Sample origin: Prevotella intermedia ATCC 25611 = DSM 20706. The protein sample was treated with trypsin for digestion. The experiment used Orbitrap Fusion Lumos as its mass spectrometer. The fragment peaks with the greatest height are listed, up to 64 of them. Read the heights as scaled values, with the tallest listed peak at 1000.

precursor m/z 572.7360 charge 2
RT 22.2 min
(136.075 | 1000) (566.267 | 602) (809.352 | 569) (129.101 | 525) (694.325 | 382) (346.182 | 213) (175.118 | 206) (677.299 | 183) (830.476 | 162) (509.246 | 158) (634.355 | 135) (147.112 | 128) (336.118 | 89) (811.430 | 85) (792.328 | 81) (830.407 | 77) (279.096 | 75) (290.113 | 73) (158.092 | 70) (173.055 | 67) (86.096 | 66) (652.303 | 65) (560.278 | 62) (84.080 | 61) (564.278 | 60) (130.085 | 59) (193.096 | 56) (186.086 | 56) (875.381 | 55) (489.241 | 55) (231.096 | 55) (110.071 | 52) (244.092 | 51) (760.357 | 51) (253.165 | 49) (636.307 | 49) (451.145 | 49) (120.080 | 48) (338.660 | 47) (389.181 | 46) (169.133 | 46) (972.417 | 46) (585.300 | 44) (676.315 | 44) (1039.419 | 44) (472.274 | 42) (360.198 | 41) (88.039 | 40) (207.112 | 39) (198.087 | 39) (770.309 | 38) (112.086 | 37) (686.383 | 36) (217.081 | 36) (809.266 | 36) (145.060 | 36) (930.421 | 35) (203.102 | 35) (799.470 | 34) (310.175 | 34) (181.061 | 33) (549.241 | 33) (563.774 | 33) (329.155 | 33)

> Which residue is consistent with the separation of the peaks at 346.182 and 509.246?
The peaks are 163.064 apart, matching tyrosine (Y) with residue mass 163.063.

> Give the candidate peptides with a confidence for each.
* DGYDQGYGNR - 99%

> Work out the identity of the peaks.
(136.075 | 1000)[immonium Y] (566.267 | 602)[y5] (809.352 | 569)[y7] (129.101 | 525)[?] (694.325 | 382)[y6] (346.182 | 213)[y3] (175.118 | 206)[y1] (677.299 | 183)[y6-NH3] (830.476 | 162)[?] (509.246 | 158)[y4] (634.355 | 135)[?] (147.112 | 128)[?] (336.118 | 89)[b3] (811.430 | 85)[?] (792.328 | 81)[y7-NH3] (830.407 | 77)[?] (279.096 | 75)[int YD] (290.113 | 73)[?] (158.092 | 70)[y1-NH3] (173.055 | 67)[b2] (86.096 | 66)[?] (652.303 | 65)[?] (560.278 | 62)[?] (84.080 | 61)[?] (564.278 | 60)[?] (130.085 | 59)[?] (193.096 | 56)[?] (186.086 | 56)[int QG] (875.381 | 55)[?] (489.241 | 55)[?] (231.096 | 55)[?] (110.071 | 52)[?] (244.092 | 51)[int DQ] (760.357 | 51)[?] (253.165 | 49)[?] (636.307 | 49)[?] (451.145 | 49)[b4] (120.080 | 48)[?] (338.660 | 47)[?] (389.181 | 46)[?] (169.133 | 46)[?] (972.417 | 46)[y8] (585.300 | 44)[?] (676.315 | 44)[?] (1039.419 | 44)[?] (472.274 | 42)[?] (360.198 | 41)[?] (88.039 | 40)[a1] (207.112 | 39)[?] (198.087 | 39)[?] (770.309 | 38)[?] (112.086 | 37)[immonium R-NH3] (686.383 | 36)[?] (217.081 | 36)[?] (809.266 | 36)[?] (145.060 | 36)[a2] (930.421 | 35)[?] (203.102 | 35)[?] (799.470 | 34)[?] (310.175 | 34)[?] (181.061 | 33)[?] (549.241 | 33)[y5-NH3] (563.774 | 33)[?] (329.155 | 33)[y3-NH3]

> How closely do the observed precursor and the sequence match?
Expected m/z 572.7363; deviation -0.6 ppm.

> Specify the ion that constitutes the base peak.
m/z 136.075 is due to immonium Y, that is, the immonium ion of tyrosine.

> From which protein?
Cell envelope biogenesis protein OmpA (CTI18_04755, A0A2G8IB58), residues 188 to 197; the same sequence is also encoded elsewhere (other genes: 1).

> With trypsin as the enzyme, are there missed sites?
Count: 0.